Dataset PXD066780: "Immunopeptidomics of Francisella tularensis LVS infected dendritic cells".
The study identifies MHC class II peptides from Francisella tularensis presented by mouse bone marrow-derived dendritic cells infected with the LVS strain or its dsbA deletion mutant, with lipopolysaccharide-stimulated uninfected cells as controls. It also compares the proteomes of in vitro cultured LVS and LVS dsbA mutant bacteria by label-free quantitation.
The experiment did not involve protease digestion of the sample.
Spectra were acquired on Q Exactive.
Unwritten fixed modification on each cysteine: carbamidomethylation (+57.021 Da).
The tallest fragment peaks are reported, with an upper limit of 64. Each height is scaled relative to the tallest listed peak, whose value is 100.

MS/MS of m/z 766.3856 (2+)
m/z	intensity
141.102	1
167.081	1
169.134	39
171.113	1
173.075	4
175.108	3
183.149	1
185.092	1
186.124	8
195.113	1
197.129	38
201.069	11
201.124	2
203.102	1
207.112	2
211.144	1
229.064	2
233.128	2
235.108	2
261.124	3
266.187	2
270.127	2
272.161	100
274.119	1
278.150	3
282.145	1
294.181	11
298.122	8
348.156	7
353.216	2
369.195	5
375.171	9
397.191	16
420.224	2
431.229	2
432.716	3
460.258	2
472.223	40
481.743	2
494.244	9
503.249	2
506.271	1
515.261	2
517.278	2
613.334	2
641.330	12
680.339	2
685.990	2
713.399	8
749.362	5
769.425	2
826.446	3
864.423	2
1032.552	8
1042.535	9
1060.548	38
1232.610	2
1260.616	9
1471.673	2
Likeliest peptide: FSGKPYSPPVPCPV - 99%
Formula: C72H106N16O19S
Calculated mass: 1530.7541 Da
Precursor error: +1.7 ppm
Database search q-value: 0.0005
Protein match: Sortilin-related receptor (Sorl1, O88307)
Protein positions: 705-718
Observed mass: 1530.757 Da
Order not shown by the fragments: F1-S2, G3-K4, S7-P8, P9-V10, C12-V14
Peak labels:
141.102	1	unassigned
167.081	1	unassigned
169.134	39	unassigned
171.113	1	unassigned
173.075	4	unassigned
175.108	3	unassigned
183.149	1	unassigned
185.092	1	unassigned
186.124	8	unassigned
195.113	1	unassigned
197.129	38	y2-H2O
201.069	11	unassigned
201.124	2	unassigned
203.102	1	unassigned
207.112	2	a2
211.144	1	unassigned
229.064	2	unassigned
233.128	2	unassigned
235.108	2	b2
261.124	3	unassigned
266.187	2	unassigned
270.127	2	unassigned
272.161	100	unassigned
274.119	1	b3-H2O
278.150	3	unassigned
282.145	1	int. SPP
294.181	11	int. PPV
298.122	8	unassigned
348.156	7	int. PYS
353.216	2	unassigned
369.195	5	unassigned
375.171	9	y3
397.191	16	unassigned
420.224	2	b4
431.229	2	unassigned
432.716	3	b8^2
460.258	2	unassigned
472.223	40	y4
481.743	2	unassigned
494.244	9	unassigned
503.249	2	unassigned
506.271	1	unassigned
515.261	2	unassigned
517.278	2	b5
613.334	2	unassigned
641.330	12	int. PYSPPV
680.339	2	b6
685.990	2	unassigned
713.399	8	unassigned
749.362	5	b7-H2O
769.425	2	unassigned
826.446	3	unassigned
864.423	2	b8
1032.552	8	a10
1042.535	9	b10-H2O
1060.548	38	b10
1232.610	2	unassigned
1260.616	9	unassigned
1471.673	2	unassigned